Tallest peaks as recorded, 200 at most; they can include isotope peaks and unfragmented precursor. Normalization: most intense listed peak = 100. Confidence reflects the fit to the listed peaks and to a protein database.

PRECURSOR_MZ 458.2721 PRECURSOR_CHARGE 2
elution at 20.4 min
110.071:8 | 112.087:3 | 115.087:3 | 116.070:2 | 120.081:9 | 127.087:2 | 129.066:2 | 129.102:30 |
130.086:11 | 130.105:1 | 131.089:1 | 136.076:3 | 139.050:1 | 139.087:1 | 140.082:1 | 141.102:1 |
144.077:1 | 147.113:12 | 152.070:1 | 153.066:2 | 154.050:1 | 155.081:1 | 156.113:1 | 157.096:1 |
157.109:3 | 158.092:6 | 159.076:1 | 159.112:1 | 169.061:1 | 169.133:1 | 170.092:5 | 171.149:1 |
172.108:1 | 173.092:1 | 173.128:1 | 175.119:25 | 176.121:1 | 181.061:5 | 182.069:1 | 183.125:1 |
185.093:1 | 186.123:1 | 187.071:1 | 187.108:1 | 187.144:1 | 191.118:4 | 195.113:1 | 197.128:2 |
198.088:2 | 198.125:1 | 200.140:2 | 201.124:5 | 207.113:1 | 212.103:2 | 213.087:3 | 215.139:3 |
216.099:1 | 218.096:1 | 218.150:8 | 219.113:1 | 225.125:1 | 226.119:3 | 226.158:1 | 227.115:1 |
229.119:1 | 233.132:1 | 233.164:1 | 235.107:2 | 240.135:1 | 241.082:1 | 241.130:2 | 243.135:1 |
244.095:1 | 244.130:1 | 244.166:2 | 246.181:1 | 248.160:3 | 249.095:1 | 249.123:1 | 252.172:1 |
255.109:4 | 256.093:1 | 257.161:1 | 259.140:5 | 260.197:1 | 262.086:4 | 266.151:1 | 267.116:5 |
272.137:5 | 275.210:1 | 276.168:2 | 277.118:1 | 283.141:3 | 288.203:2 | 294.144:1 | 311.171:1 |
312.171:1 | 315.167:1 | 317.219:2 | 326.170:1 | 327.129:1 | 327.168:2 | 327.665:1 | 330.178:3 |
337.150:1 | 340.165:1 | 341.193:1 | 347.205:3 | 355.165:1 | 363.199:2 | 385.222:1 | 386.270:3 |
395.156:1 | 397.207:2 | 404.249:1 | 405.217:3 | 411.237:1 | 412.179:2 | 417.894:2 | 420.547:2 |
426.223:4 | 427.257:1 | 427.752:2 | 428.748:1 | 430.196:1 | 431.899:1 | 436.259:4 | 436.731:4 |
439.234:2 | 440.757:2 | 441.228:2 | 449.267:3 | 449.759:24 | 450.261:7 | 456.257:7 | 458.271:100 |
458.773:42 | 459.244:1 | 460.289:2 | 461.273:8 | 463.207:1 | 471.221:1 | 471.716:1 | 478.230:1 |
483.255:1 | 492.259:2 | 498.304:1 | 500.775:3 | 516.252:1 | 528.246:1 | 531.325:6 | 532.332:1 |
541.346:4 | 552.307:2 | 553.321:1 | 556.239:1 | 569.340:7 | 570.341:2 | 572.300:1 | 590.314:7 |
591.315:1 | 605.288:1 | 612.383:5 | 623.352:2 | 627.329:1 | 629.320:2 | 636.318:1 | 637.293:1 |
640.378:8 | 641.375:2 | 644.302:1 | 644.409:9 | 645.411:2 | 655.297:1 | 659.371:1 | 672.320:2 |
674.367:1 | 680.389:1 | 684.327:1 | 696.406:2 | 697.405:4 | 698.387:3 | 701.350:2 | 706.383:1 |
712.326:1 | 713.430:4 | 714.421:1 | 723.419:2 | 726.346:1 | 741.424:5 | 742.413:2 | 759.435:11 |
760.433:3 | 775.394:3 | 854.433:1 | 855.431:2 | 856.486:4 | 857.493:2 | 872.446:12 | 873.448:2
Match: RDIAIATR
Certainty: near certain
PTMs: none | Chemical formula: C38H70N14O12 | Monoisotopic mass: 914.5298 Da | Error: -0.1 ppm | Matched intensity: 47% | Cleavages seen: 7 of 7 | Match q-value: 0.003 | Observed mass: 914.530 Da | Specificity: one end was not made by the enzyme
Annotated peaks:
precursor²⁺ 458.271
precursor²⁺+i 458.773
y1 175.119
precursor-NH3²⁺ 449.759
y7 759.435
y6 644.409
b6 640.378
b5 569.340
precursor-NH3²⁺+i 450.261
b4 456.257
y5 531.325
y1-NH3 158.092
b2 272.137
y2-NH3 259.140
b7 741.424
a6 612.383
a7 713.430
a5 541.346
b2-NH3 255.109
y7+i 760.433
y1-H2O 157.109
y3-NH3 330.178
y3 347.205
R-NH3 immonium 112.087
precursor-H2O²⁺ 449.267
b6-NH3 623.352
y6+i 645.411
b4-NH3 439.234
y2 276.168
y7-NH3 742.413
y4 460.289
b7-H2O 723.419
b5+i 570.341
b3 385.222
y5+i 532.332
y5-H2O²⁺ 257.161
y1+i 176.121

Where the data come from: Derived from Homo sapiens. Sample conditions: strain: HEK293T; material: cells; genotype: control vector; treatment: control (empty vector); extract: anti-Flag immunoprecipitation. Proteins were digested with trypsin. For these measurements the instrument was Orbitrap Fusion Lumos and fragmentation was done by HCD.